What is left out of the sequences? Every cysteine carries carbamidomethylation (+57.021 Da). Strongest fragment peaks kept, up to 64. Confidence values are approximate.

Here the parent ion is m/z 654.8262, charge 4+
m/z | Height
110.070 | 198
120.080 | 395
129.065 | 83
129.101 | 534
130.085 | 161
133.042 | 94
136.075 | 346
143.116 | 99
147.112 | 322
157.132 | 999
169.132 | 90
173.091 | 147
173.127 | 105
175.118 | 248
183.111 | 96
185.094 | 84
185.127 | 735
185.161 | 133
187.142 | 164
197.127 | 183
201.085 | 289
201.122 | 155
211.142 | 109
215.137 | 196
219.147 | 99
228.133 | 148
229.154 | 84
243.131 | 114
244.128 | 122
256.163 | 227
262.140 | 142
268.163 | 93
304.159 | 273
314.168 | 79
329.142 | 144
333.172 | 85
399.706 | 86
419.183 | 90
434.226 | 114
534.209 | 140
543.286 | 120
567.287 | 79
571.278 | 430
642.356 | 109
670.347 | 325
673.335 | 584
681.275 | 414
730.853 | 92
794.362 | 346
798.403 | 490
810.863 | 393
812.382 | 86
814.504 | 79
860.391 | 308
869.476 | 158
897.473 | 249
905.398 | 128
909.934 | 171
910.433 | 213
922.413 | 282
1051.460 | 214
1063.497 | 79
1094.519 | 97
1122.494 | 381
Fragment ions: 147.112 y1 +K; 262.140 y2 +D; 333.172 y3 +A; 434.226 y4 +T; 567.287 y10(2+); 673.335 y12(2+) +PD; 730.853 y13(2+) +D; 810.863 y14(2+) +C; 860.391 y15(2+) +V; 909.934 y16(2+) +V; 571.278 b5; 670.347 b6 +V; 798.403 b7 +Q; 399.706 b7(2+); 897.473 b8 +V; 129.101 y1-H2O; 130.085 y1-NH3; 244.128 y2-H2O; 543.286 a5; 642.356 a6; 869.476 a8; 120.080 imm(F); 133.042 imm(C(cam)); 910.433 y16(2+) isotope
Top hit: DREGIVQVVCDPDRPEVFATADK
How sure: 0.99
Modifications: only the fixed ones
Elemental formula: C111H178N32O39S
Calculated mass: 2615.2650 Da
Intensity explained: 42%
Bonds covered: 12 of 22
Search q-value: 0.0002
Measured neutral mass: 2615.276 Da

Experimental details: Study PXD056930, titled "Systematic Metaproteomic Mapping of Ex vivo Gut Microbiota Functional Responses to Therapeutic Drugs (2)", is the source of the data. The sample: organism: human gut metagenome; material: feces (ex vivo cultured gut microbiota). Protein cleavage by trypsin. Mass spectrometer: Orbitrap Exploris 480. Fragmentation method: HCD.